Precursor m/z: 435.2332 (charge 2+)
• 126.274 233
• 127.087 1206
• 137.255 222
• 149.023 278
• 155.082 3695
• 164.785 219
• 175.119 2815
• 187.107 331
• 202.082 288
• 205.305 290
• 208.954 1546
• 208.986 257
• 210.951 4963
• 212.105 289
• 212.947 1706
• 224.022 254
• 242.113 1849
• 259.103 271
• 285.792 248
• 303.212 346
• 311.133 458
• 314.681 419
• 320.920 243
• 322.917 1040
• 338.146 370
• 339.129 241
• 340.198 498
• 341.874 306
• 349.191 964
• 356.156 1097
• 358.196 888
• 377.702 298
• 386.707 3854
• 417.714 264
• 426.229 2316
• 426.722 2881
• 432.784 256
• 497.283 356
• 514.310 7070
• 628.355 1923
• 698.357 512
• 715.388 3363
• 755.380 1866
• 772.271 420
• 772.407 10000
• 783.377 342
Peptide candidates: {"PGSNPNKR": "confident, 99%"}
Mods: none | Chemical formula: C35H60N14O12 | Calculated mass: 868.4515 Da | Mass error: +0.4 ppm | Cleavages seen: 6 of 7 | Source protein: Heterogeneous nuclear ribonucleoprotein L (HNRNPL, P14866) | Species: Homo sapiens | Neutral mass: 868.452 Da | Residues the ladder does not order: P5-N6
Assignments: y1 (175.119) | y2 (303.212) | y4 (514.310) | y5 (628.355) | y5^2 (314.681) | y6 (715.388) | y6^2 (358.196) | y7 (772.407) | y7^2 (386.707) | b2 (155.082) | b3 (242.113) | b4 (356.156) | y4-NH3 (497.283) | y6-NH3 (698.357) | y6-H2O^2 (349.191) | y7-NH3 (755.380) | y7-H2O^2 (377.702) | b4-H2O (338.146) | b4-NH3 (339.129) | a2 (127.087) | precursor-H2O^2 (426.229) | precursor-NH3^2 (426.722) | int SN (202.082) | int NP (212.105) | int GSN (259.103) | int PNK (340.198)

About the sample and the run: Species sampled: Homo sapiens. Sample conditions: material: formalin-fixed paraffin-embedded tumor tissue; clinical group: diffuse large B-cell lymphoma; mixed: patient tumor and super-SILAC cell line standard; extract: tryptic peptides, strong anion exchange fractionation. Fragmentation mode: HCD.